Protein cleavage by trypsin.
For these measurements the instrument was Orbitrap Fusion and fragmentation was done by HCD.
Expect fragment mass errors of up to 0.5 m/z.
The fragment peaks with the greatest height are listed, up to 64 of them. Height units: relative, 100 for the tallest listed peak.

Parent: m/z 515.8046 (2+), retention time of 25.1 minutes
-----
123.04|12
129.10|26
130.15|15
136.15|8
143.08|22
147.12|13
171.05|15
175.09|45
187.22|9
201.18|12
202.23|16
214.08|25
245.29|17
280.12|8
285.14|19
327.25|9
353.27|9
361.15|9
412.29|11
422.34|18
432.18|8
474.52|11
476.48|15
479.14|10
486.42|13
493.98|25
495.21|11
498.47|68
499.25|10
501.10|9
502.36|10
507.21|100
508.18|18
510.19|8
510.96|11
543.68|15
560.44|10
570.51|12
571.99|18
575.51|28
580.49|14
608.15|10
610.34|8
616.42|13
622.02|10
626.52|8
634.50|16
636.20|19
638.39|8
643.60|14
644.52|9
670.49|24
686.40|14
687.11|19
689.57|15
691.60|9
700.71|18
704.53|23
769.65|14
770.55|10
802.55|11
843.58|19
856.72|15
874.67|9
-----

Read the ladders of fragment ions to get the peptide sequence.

The uncharged mass of the precursor at m/z 515.8046 (2+) is 1029.595 Da.

Series: y; read from: C-terminus; start: water plus a proton (19.018):
y1 175.09: +156.07 = R
y? 474.52: +299.43 = tentatively L/I + W, order unknown
y? 575.51: +100.99 = T
y? 704.53: +129.02 = E
From the final y ion to the full peptide (MH+): 326.07 = a mass that would fit Y + Y

With a proton (1.007) as the starting point, the b ladder from the N-terminus reads:
b? 327.25: +326.24 = a mass that would fit Y + Y
b? 670.49: +343.24 = residues not identified by this step
b? 769.65: +99.16 = V
Step from the final b ion to the whole peptide (MH+ - H2O): 242.94 = tentatively D + K/Q, or E + N, or G + W, or R + S, order unknown

Given the precursor mass, the b ion at 670.49 and the y ion at 474.52 break bonds that are 113.40 apart: L/I
Given the precursor mass, the b ion at 769.65 and the y ion at 175.09 break bonds that are 86.87 apart: S

Partial sequence: [gap 326.24]ETLVSR. L stands for leucine or isoleucine, which have the same mass.

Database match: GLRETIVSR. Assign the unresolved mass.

- GLR: calculated 326.207, observed 326.24
Its calculated mass is 1029.593 Da, and the precursor gives 1029.595.

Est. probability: 99%
Matched peaks:
  175.09 y1
  327.25 b3
  474.52 y4
  507.21 p-H2O++
  575.51 y5
  670.49 b6
  704.53 y6
  769.65 b7
  843.58 y7-NH3